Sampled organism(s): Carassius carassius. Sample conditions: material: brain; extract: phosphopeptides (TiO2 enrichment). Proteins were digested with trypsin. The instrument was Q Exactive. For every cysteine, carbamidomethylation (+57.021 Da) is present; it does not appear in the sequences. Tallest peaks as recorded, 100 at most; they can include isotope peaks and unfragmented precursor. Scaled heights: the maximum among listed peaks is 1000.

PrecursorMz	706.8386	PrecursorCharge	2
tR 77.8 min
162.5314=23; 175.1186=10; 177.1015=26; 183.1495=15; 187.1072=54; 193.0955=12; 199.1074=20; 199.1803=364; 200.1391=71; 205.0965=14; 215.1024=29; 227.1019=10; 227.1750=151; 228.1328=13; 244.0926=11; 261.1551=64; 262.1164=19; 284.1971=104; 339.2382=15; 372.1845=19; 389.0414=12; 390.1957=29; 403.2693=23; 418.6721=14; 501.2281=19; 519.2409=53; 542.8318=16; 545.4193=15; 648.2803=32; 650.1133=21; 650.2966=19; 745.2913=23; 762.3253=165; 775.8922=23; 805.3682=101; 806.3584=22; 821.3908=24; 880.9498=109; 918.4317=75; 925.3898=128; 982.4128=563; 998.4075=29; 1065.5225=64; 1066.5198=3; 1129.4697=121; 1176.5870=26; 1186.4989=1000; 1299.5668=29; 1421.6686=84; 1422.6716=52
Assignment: LLGFGYNEEENK
How sure: 0.99
Modifications: none | Molecular formula: C63H93N15O22 | Monoisotopic mass: 1411.6620 Da | Error: +0.5 ppm | Source protein: Uncharacterized protein C7orf57 homolog isoform X1 (LOC113093162, A0A6P6P1N6) | Protein positions: 184-195 | Precursor neutral mass: 1411.663 Da
Assignments: {"261.1551": "y2", "390.1957": "y3", "519.2409": "y4", "648.2803": "y5", "762.3253": "y6", "925.3898": "y7", "982.4128": "y8", "1129.4697": "y9", "1186.4989": "y10", "1299.5668": "y11", "650.2966": "y11++", "227.1750": "b2", "284.1971": "b3", "372.1845": "y3-H2O", "501.2281": "y4-H2O", "745.2913": "y6-NH3", "199.1803": "a2", "177.1015": "int(GF-CO)", "205.0965": "int(GF)", "244.0926": "int(NE)", "262.1164": "int(GFG)"}